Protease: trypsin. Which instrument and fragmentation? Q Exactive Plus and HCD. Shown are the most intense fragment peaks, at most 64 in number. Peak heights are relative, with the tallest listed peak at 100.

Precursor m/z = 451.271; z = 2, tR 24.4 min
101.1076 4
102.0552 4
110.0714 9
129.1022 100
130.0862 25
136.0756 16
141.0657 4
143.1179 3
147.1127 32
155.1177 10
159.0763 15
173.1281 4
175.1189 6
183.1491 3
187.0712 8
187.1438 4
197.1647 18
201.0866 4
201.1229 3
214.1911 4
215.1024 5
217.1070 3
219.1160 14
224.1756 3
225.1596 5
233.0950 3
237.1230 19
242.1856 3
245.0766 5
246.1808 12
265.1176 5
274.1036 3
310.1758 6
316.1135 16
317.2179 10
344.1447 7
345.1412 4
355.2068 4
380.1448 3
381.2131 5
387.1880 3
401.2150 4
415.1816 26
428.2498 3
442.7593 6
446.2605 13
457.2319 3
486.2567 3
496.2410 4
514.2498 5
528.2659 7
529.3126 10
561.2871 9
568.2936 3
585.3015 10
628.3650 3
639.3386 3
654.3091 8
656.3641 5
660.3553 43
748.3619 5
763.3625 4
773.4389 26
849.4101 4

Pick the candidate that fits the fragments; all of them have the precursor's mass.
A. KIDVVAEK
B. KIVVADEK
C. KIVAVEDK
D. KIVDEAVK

KIVDEAVK, option D. Match counts for b and y ions: 5 for A, 5 for B, 5 for C and 9 for D.

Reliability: 99%
Identified fragments: {"147.1127": "y1", "246.1808": "y2", "317.2179": "y3", "446.2605": "y4", "561.2871": "y5", "660.3553": "y6", "773.4389": "y7", "242.1856": "b2", "656.3641": "b6", "129.1022": "y1-H2O", "130.0862": "y1-NH3", "428.2498": "y4-H2O", "224.1756": "b2-H2O", "225.1596": "b2-NH3", "568.2936": "b5-NH3", "639.3386": "b6-NH3", "101.1076": "a1", "214.1911": "a2", "628.3650": "a6", "442.7593": "parent-NH3++", "316.1135": "int(DEA)", "344.1447": "int(VDE)", "415.1816": "int(VDEA)", "457.2319": "int(IVDE)", "102.0552": "E immonium"}